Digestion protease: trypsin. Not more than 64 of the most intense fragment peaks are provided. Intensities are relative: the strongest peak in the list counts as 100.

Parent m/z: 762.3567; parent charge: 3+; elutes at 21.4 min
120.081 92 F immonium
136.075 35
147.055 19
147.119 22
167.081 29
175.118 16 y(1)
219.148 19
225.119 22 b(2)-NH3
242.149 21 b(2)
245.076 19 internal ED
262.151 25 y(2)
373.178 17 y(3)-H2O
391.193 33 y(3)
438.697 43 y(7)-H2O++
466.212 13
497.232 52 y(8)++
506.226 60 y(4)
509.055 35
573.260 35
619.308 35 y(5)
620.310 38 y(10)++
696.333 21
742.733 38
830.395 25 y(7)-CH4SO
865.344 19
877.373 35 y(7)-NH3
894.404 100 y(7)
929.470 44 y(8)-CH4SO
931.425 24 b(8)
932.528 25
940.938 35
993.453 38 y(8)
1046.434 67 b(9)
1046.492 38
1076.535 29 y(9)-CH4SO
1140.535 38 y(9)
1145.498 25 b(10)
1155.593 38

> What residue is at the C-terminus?
The residue is arginine (R).

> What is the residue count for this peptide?
19 residues.

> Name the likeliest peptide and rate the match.
1. LQGM[+15.9949]ENLEDVFVQM[+15.9949]LDESR 99%

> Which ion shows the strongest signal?
You are looking at y(7) at m/z 894.404, which corresponds to the last 7 residues (QMLDESR), charge 1+.

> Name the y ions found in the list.
y1, y2, y3, y4, y5, y7, y8, y9 and y10.

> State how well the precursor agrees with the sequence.
Error in ppm: +5.7 (calculated m/z 762.3523).